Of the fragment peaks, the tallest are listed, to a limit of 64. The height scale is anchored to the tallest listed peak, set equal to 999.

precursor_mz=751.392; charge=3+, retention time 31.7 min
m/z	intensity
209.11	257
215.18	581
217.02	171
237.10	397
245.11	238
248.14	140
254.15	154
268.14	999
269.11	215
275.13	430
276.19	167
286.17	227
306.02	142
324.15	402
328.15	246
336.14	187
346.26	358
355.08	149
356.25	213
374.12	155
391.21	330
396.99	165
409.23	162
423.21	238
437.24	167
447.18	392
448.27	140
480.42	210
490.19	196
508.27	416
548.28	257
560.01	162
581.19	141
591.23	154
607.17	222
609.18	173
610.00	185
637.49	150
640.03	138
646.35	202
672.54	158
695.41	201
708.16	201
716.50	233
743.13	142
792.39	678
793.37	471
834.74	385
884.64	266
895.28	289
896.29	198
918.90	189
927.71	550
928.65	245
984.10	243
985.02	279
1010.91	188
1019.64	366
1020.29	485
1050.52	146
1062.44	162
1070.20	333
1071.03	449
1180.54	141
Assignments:
- 275.13: y2 +KK
- 346.26: y3 +A
- 447.18: y4 +T
- 548.28: y5 +T
- 695.41: y6 +F
- 792.39: y7 +P
- 1050.52: y9 +EE
- 716.50: y12(2+) +HDE
- 834.74: y14(2+) +HV
- 927.71: y16(2+) +SV
- 984.10: y17(2+) +L
- 1019.64: y18(2+) +A
- 1070.20: y19(2+) +T
- 215.18: b2 +IT
- 286.17: b3 +A
- 328.15: y3-H2O
- 268.14: b3-H2O
- 448.27: y4 iso1
Match: ITALSVHVHDEEEPFTTAKK (firm, 99%)
Molecular formula: C100H158N26O33
Intensity explained: 40%
Bond coverage: 13 of 19
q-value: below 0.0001
Observed mass: 2251.154 Da

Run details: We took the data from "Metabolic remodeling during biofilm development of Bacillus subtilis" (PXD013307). Species of origin: Bacillus subtilis subsp. subtilis NCIB 3610 = ATCC 6051 = DSM 10. The proteins were cleaved with trypsin. The data were collected using HCD fragmentation. MS2 resolution: low (0.5 m/z tolerance).